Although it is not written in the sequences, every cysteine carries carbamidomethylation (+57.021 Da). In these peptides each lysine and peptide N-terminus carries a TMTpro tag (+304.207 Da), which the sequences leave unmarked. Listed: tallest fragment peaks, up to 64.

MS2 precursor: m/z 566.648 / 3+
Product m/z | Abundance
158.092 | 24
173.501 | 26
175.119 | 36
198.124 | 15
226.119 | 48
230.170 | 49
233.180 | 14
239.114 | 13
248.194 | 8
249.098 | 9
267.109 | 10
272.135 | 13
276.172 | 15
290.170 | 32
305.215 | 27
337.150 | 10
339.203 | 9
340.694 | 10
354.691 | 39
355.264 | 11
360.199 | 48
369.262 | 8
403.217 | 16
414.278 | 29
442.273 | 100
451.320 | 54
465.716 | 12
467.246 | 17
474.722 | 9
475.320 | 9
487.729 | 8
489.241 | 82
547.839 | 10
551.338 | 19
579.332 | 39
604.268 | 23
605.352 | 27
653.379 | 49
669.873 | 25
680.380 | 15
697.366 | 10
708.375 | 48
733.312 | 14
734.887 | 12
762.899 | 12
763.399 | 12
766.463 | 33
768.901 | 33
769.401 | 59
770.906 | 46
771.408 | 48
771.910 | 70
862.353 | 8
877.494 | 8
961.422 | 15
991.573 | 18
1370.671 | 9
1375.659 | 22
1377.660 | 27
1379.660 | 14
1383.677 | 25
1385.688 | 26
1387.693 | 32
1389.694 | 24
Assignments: 175.119 [y_1+ +R]; 360.199 [y_4+ +AGG]; 489.241 [y_5+ +E]; 604.268 [y_6+ +D]; 733.312 [y_7+ +E]; 862.353 [y_8+ +E]; 961.422 [y_9+ +V]; 369.262 [b_1++ +K]; 547.839 [b_4++ +VEE]; 605.352 [b_5++ +D]; 669.873 [b_6++ +E]; 158.092 [y_1-NH3+]; 272.135 [y_3-NH3+]; 305.215 [cleaved tag]
Call: KVEEDEAGGR
P(correct): 0.99
Runners-up: -
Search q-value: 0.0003
Species: Rattus norvegicus
Precursor neutral mass: 1696.922 Da

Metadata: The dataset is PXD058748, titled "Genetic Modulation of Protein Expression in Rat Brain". Sample source (organism): Rattus norvegicus. Sample conditions: material: whole brain. The digesting enzyme was trypsin. Instrument: Orbitrap Fusion (fragmentation by HCD).